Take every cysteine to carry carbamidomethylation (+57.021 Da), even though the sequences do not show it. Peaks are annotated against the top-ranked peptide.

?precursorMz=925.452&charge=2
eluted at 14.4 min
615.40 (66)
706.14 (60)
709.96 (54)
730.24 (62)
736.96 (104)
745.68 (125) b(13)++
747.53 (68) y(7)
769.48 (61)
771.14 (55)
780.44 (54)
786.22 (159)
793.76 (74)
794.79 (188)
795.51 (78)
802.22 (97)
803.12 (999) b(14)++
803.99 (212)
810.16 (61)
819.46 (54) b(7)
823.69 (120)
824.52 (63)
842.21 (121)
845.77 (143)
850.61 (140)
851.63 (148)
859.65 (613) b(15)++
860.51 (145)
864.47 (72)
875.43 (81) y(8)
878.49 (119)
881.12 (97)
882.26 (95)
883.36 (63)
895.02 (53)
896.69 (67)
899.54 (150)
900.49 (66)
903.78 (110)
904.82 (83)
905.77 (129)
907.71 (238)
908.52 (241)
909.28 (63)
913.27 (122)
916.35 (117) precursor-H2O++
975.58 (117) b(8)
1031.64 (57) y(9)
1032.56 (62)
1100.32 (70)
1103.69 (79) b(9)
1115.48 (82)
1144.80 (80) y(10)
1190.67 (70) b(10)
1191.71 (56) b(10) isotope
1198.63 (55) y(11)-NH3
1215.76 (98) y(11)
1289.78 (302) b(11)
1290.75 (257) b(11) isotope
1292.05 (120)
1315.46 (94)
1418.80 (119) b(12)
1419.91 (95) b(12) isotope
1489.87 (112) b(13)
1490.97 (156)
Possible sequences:
1. YENEVALRQSVEADIN - confident
Mods: none
Calculated mass: 1848.8854 Da
Matched intensity: 43%
Bonds covered: 11 of 15
Protein: Keratin, type I cytoskeletal 10 (KRT10, P13645)
Location: 238-253
Peptide ends: one end was not made by the enzyme
Residues whose order the peaks leave open: Y1-V5

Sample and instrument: Sample from Chlamydomonas reinhardtii. Digested with trypsin. The instrument in this experiment was LTQ Orbitrap; ions were fragmented by CID. Fragment tolerance: 0.5 m/z.